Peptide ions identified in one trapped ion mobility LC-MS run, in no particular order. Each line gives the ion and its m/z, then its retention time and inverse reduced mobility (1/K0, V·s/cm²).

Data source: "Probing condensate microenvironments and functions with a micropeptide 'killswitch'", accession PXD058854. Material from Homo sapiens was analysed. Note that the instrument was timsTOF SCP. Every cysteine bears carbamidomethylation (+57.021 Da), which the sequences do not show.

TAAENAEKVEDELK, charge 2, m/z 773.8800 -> 1/K0 1.068, RT 24.5 min
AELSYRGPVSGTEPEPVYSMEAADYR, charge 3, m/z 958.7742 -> 1/K0 1.000, RT 38.3 min
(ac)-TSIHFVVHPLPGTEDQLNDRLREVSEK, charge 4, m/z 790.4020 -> 1/K0 1.022, RT 42.5 min
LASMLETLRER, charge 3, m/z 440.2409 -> 1/K0 0.775, RT 33.4 min
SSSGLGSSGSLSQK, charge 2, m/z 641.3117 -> 1/K0 0.940, RT 15.2 min
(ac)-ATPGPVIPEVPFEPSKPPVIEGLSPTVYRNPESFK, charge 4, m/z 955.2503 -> 1/K0 1.165, RT 55.6 min
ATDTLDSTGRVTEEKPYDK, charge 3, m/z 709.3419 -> 1/K0 0.952, RT 19.1 min
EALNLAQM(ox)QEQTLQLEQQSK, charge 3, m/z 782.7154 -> 1/K0 0.980, RT 44.4 min
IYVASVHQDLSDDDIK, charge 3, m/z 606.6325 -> 1/K0 0.867, RT 30.1 min
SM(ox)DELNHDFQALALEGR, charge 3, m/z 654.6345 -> 1/K0 0.847, RT 44.0 min
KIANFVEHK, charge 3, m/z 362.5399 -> 1/K0 0.691, RT 14.8 min
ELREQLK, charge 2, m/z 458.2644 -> 1/K0 0.815, RT 13.1 min
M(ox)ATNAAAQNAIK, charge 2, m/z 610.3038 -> 1/K0 0.903, RT 16.6 min
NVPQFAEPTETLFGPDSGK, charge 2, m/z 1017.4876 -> 1/K0 1.170, RT 44.8 min
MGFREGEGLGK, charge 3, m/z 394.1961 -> 1/K0 0.698, RT 20.7 min
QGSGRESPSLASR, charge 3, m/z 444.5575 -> 1/K0 0.764, RT 12.1 min
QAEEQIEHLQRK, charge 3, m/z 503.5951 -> 1/K0 0.773, RT 14.5 min
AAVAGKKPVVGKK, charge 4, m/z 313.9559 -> 1/K0 0.659, RT 10.7 min
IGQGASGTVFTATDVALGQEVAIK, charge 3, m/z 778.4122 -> 1/K0 1.013, RT 47.8 min
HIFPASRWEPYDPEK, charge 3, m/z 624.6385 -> 1/K0 0.916, RT 32.7 min
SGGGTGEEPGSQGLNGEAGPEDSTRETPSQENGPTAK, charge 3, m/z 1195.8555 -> 1/K0 1.080, RT 20.1 min
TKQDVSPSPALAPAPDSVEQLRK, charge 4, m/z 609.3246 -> 1/K0 0.914, RT 29.4 min
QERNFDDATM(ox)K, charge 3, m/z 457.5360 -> 1/K0 0.760, RT 15.0 min
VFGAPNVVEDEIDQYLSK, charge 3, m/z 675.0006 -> 1/K0 0.881, RT 56.8 min
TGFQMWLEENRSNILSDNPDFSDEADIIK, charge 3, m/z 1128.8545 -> 1/K0 1.106, RT 54.0 min
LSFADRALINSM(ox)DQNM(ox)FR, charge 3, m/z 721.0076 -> 1/K0 0.955, RT 42.7 min
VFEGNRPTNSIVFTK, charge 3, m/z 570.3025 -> 1/K0 0.808, RT 29.1 min
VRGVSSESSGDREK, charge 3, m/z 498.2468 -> 1/K0 0.812, RT 10.6 min
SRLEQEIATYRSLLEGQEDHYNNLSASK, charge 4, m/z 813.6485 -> 1/K0 0.962, RT 44.2 min
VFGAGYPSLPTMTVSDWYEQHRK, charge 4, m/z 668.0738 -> 1/K0 0.906, RT 46.2 min
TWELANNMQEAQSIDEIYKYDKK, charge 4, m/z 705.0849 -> 1/K0 0.900, RT 42.3 min